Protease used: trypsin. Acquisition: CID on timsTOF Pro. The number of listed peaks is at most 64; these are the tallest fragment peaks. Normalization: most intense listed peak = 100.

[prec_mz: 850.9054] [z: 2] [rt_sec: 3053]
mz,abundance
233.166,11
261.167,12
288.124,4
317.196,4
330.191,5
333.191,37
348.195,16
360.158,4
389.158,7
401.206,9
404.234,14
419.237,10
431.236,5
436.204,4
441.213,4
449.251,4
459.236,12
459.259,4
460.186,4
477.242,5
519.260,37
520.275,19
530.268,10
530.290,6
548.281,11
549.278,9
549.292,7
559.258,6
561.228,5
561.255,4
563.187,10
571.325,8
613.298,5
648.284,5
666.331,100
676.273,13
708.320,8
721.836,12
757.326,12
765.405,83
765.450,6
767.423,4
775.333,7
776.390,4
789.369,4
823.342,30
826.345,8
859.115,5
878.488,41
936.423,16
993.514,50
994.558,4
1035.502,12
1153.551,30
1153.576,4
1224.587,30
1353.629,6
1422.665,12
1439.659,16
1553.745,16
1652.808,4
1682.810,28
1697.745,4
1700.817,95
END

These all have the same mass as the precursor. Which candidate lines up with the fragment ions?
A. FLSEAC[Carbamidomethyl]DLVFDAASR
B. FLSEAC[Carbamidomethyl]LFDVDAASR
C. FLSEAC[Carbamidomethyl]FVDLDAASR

Option A, FLSEAC[Carbamidomethyl]DLVFDAASR.

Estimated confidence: 99%
Fragment ions:
- 233.166: a2
- 261.167: b2
- 288.124: internal SEA
- 330.191: b3-H2O
- 333.191: y3
- 348.195: b3
- 389.158: internal C[Carbamidomethyl]DL
- 401.206: internal LSEA
- 404.234: y4
- 431.236: y8-NH3²⁺
- 459.236: b4-H2O
- 477.242: b4
- 519.260: y5
- 530.268: b5-H2O
- 548.281: b5
- 666.331: y6
- 708.320: b6
- 765.405: y7
- 823.342: b7
- 878.488: y8
- 936.423: b8
- 993.514: y9
- 1035.502: b9
- 1153.551: y10
- 1224.587: y11
- 1353.629: y12
- 1422.665: y13-H2O
- 1439.659: b13
- 1553.745: y14
- 1700.817: precursor